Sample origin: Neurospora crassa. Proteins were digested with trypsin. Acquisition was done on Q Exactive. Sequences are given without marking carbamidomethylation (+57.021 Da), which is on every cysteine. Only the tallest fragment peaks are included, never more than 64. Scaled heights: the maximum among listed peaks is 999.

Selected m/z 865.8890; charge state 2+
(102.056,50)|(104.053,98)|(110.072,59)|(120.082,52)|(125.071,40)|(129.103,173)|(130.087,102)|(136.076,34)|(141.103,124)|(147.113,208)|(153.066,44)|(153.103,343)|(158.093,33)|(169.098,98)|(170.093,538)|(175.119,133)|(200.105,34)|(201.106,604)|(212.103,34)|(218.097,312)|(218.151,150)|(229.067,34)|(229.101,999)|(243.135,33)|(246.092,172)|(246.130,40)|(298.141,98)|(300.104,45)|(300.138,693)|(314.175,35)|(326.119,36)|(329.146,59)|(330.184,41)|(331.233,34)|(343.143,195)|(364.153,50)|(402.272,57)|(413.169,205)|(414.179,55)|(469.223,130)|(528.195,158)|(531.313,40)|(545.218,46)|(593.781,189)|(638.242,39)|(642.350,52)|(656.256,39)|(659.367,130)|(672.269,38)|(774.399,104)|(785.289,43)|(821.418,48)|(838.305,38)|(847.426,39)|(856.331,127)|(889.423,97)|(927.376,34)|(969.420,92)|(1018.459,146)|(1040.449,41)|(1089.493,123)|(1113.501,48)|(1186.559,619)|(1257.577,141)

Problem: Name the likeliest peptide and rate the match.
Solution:
- NMPMAPAEDDQEALAK 99%

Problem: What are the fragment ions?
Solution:
y1: 147.11
y2: 218.15
y3: 331.23
y4: 402.27
y5: 531.31
y6: 659.37
y7: 774.40
y8: 889.42
y9: 1018.46
y10: 1089.49
y11: 1186.56
y11^2: 593.78
y12: 1257.58
b2: 246.09
b3: 343.14
b5: 545.22
y1-18: 129.10
y1-17: 130.09
y6-17: 642.35
b2-17: 229.07
b3-17: 326.12
b5-17: 528.20
a2: 218.10
int PAE: 298.14
int PMA: 300.14
int QEA: 329.15
int PAED: 413.17
Imm-E: 102.06
Imm-M: 104.05

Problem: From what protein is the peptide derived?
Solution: Topisomerase II associated protein (NCU06540, Q7S9I6), residues 550 to 565.

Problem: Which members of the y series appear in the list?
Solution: y1, y2, y3, y4, y5, y6, y7, y8, y9, y10, y11 and y12.

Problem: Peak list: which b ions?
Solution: b2, b3 and b5.

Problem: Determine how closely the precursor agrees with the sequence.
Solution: Calculated m/z 865.8898 implies an error of -1.0 ppm.